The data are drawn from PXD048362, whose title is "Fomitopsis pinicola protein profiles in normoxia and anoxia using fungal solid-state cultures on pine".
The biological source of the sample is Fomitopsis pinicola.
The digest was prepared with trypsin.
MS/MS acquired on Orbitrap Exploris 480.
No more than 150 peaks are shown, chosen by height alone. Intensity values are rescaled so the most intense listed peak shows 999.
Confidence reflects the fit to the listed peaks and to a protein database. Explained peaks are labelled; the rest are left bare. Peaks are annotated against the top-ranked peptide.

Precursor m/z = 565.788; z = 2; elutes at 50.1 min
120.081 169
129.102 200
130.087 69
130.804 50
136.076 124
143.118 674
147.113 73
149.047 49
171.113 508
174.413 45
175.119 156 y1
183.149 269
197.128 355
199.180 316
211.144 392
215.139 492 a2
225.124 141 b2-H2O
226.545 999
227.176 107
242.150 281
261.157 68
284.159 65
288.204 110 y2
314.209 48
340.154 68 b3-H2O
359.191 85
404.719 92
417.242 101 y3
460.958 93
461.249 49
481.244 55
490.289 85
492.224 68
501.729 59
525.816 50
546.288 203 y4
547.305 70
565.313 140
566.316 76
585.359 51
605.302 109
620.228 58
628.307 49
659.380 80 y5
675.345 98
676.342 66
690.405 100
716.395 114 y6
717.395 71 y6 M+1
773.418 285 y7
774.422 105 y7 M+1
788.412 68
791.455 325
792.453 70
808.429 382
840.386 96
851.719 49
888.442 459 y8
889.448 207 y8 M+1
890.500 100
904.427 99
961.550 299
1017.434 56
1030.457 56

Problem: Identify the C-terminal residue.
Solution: R, arginine.

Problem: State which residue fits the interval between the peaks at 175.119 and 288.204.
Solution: The gap is 113.085, which matches leucine or isoleucine (L/I), residue mass 113.084.

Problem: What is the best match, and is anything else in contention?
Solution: EIDGGLEELR
Confidence in the match: confident, 99%
Also possible: n/a

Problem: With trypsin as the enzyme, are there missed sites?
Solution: None were missed.

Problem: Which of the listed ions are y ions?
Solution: y1, y2, y3, y4, y5, y6, y7 and y8.